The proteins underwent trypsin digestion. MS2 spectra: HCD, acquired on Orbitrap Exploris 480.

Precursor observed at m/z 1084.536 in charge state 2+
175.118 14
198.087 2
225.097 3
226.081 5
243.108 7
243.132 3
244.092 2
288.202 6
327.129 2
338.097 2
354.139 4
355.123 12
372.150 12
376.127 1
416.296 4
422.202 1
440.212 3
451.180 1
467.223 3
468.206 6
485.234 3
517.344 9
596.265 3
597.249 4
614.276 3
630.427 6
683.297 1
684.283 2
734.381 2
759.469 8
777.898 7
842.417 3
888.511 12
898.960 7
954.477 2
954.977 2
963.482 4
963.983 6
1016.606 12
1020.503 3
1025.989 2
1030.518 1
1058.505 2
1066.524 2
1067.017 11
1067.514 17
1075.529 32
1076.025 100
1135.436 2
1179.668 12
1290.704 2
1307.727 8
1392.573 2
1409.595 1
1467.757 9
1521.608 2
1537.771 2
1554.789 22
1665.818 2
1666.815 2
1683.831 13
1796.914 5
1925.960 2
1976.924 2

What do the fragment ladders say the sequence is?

Precursor neutral mass is 2167.057 Da (m/z 1084.536, charge state 2+).

Start at 19.018 (water plus a proton) and follow the y series from the C-terminus:
y1 175.118: +156.100 = R
y2 288.202: +113.084 = L/I
y3 416.296: +128.094 = K
y4 517.344: +101.048 = T
y5 630.427: +113.083 = L/I
y6 759.469: +129.042 = E
y7 888.511: +129.042 = E
y8 1016.606: +128.095 = K
y9 1179.668: +163.062 = Y
y10 1307.727: +128.059 = Q
y11 1467.757: +160.030 = C(+57.02)
y12 1554.789: +87.032 = S
y13 1683.831: +129.042 = E
y14 1796.914: +113.083 = L/I
y15 1925.960: +129.046 = E
Remainder from the last y ion to MH+: 242.10 = a gap that fits N + Q (order open)

Start at 1.007 (a proton) and follow the b series from the N-terminus:
b2 243.108: +242.101 = a gap that fits N + Q (order open)
b3 372.150: +129.042 = E
b4 485.234: +113.084 = L/I
b5 614.276: +129.042 = E
b ion 1409.595: +795.319 = an unassigned stretch

Sequence with mass gaps: (242.101 Da)ELESC[+57.0215]QYKEELTKLR. L = Leu or Ile.

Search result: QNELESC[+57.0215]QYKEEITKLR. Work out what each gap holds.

Gap 242.101 -> QN (242.102)
Its calculated mass is 2167.058 Da, and the precursor gives 2167.057.

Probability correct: 99%
Matched peaks:
mz,ion
175.12,y1
225.10,b2-H2O
226.08,b2-NH3
243.11,b2
243.13,internal EL
244.09,internal NE
288.20,y2
354.14,b3-H2O
355.12,b3-NH3
372.15,b3
376.13,internal SC[+57.0215]Q
416.30,y3
467.22,b4-H2O
468.21,b4-NH3
485.23,b4
517.34,y4
596.27,b5-H2O
597.25,b5-NH3
614.28,b5
630.43,y5
683.30,b6-H2O
684.28,b6-NH3
734.38,y11 2+
759.47,y6
777.90,y12 2+
842.42,y13 2+
888.51,y7
898.96,y14 2+
954.48,y15-H2O 2+
954.98,y15-NH3 2+
963.48,y15 2+
963.98,y15 2+ isotope
1016.61,y8
1020.50,y16 2+
1075.53,parent-H2O 2+
1076.03,parent-NH3 2+
1135.44,b9-NH3
1179.67,y9
1290.70,y10-NH3
1307.73,y10
1392.57,b11-NH3
1409.60,b11
1467.76,y11
1521.61,b12-NH3
1537.77,y12-NH3
1554.79,y12
1665.82,y13-H2O
1666.82,y13-NH3
1683.83,y13
1796.91,y14
1925.96,y15
1976.92,b16-NH3